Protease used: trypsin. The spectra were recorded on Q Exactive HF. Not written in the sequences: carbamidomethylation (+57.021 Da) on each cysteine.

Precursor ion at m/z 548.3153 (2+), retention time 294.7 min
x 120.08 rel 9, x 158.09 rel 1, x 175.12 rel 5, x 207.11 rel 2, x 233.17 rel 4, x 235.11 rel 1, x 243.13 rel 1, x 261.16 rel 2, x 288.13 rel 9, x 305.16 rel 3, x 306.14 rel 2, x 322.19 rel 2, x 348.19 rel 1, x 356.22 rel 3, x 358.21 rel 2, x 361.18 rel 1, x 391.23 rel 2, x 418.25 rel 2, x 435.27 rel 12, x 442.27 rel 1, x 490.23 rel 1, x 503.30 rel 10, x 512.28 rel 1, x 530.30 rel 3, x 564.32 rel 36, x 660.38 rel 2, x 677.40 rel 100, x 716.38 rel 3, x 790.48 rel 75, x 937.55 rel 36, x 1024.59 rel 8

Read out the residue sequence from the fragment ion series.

The precursor at m/z 548.3153, charge 2+, has a neutral mass of 1094.616 Da.

In the y series, reading runs from the C-terminus and begins at water plus a proton (19.018):
y1 175.12: +156.10 = R
y2 322.19: +147.07 = F
y3 435.27: +113.08 = L/I
y4 564.32: +129.05 = E
y5 677.40: +113.08 = L/I
y6 790.48: +113.08 = L/I
y7 937.55: +147.07 = F
y8 1024.59: +87.04 = S
Gap from the last y ion to MH+: 71.03 = A

Spectrum assigned to ASFLLELFR (calc. 1094.612 Da). These steps cannot tell L from I.

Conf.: 99%
Peak annotations:
* 120.08 = immonium F
* 158.09 = y1-NH3
* 175.12 = y1
* 207.11 = int. SF-CO
* 233.17 = int. FL-CO
* 235.11 = int. SF
* 243.13 = int. LE
* 261.16 = int. FL
* 288.13 = b3-H2O
* 305.16 = y2-NH3
* 322.19 = y2
* 348.19 = int. SFL
* 356.22 = int. LLE
* 418.25 = y3-NH3
* 435.27 = y3
* 564.32 = y4
* 660.38 = y5-NH3
* 677.40 = y5
* 790.48 = y6
* 937.55 = y7
* 1024.59 = y8